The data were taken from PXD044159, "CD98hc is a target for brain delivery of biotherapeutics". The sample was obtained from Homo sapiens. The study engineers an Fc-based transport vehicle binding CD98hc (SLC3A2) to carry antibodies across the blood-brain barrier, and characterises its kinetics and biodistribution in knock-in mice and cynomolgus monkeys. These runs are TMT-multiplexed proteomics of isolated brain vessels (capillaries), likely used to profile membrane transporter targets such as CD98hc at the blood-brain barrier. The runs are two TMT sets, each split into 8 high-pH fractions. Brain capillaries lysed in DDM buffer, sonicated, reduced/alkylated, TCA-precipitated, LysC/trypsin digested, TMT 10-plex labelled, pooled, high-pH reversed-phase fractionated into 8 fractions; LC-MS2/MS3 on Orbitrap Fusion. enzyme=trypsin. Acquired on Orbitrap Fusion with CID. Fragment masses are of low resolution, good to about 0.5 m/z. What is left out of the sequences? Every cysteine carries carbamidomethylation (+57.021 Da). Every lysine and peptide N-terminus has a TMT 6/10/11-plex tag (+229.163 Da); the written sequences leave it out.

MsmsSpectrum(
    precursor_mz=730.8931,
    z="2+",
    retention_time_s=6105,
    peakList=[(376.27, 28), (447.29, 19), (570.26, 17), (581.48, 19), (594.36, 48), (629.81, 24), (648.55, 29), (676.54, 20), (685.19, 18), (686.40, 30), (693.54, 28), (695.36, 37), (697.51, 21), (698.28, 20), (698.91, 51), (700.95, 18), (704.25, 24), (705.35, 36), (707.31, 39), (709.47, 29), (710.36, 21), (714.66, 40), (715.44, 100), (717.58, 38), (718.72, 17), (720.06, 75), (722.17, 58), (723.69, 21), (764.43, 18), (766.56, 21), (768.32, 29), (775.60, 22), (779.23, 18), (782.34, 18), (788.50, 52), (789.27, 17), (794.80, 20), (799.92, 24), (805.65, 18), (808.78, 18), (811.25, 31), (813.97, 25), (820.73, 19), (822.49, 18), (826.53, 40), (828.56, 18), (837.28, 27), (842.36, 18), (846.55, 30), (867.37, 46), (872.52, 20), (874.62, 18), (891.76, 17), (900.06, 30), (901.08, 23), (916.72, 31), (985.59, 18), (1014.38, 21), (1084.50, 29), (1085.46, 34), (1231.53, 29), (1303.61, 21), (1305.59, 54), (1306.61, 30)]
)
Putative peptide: FCCAVFAK (confidence 99%)
Molecular formula: C61[13C]8H107N13[15N]2O15S2
Calculated monoisotopic mass: 1459.7722 Da
Mass error: -0.3 ppm
Backbone bonds with an ion: 6 of 7
Precursor neutral mass: 1459.772 Da
Stretches of unproven order: none
Explained peaks: y1 +K (376.27) | y2 +A (447.29) | y3 +F (594.36) | y4 +V (693.54) | y5 +A (764.43) | y7 +CC (1084.50) | b4 (768.32) | b5 +V (867.37) | b6 +F (1014.38) | b7 +A (1085.46) | prec-H2O^2+ (722.17)